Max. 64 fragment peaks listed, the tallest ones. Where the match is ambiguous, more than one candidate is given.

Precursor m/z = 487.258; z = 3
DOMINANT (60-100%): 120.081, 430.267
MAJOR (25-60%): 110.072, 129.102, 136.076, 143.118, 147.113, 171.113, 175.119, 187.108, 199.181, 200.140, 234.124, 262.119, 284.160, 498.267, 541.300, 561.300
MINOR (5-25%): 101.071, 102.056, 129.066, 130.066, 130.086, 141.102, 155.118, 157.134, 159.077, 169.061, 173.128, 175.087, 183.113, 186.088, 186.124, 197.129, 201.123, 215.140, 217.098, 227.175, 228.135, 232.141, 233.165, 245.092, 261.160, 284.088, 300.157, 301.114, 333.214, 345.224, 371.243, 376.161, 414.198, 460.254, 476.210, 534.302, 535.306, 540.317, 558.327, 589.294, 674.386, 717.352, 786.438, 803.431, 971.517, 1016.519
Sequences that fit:
1) NFNIGQDIQPK[Carboxymethyl]K (prob. 75%)
Peak labels:
y1	147.11
y2	333.21
y3	430.27
y4	558.33
y6	786.44
y8	971.52
b2	262.12
b3	376.16
y1-H2O	129.10
y1-NH3	130.09
y4-H2O	540.32
y4-NH3	541.30
b2-NH3	245.09
a2	234.12
int(GQD)	301.11
int(IGQD)	414.20
imm(Q)	101.07
imm(F)	120.08

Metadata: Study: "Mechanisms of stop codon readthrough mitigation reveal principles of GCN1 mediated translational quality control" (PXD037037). The study covers Caenorhabditis elegans and Homo sapiens. Proteolysis was carried out with trypsin. Acquisition details: instrument Q Exactive HF, fragmentation HCD.